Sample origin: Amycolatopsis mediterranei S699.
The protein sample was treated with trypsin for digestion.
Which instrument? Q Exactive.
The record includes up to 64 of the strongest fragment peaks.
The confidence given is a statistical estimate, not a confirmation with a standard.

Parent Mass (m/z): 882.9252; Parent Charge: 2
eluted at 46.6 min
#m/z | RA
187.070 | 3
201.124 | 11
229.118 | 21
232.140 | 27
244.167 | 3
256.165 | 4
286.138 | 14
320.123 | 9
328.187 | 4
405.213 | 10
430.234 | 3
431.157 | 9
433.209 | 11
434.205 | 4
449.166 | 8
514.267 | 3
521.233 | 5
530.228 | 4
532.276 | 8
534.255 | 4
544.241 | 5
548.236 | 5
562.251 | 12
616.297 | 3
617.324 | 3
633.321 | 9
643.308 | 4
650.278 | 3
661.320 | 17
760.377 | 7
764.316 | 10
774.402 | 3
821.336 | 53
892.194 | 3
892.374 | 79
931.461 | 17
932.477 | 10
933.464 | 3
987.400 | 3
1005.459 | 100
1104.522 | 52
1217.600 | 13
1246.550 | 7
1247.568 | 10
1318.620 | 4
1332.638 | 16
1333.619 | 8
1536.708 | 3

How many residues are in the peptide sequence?
17 amino acid residues.

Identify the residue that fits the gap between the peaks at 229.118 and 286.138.
A difference of 57.020 is observed; it matches glycine (G), residue mass 57.021.

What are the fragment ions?
232.140: y2, 434.205: y4, 521.233: y5, 650.278: y6, 764.316: y7, 821.336: y8, 892.374: y9, 1005.459: y10, 1104.522: y11, 1217.600: y12, 1332.638: y13, 1536.708: y15, 229.118: b2, 286.138: b3, 433.209: b4, 548.236: b5, 661.320: b6, 760.377: b7, 530.228: b5-H2O, 643.308: b6-H2O, 201.124: a2, 405.213: a4, 633.321: a6, 187.070: internal EG, 320.123: internal GFD, 328.187: internal DLV, 449.166: internal EGFD

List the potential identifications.
#1 VEGFDLVIAGNESSDGR [very strong]

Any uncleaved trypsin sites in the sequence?
There are none.

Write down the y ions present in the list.
y2, y4, y5, y6, y7, y8, y9, y10, y11, y12, y13 and y15.

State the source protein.
Electron transfer flavoprotein subunit beta (RAM_08400, A0A9R0U750), residues 110 to 126.

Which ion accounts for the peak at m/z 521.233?
For m/z 521.233, the assignment is y5: the last 5 residues (SSDGR), charge 1+.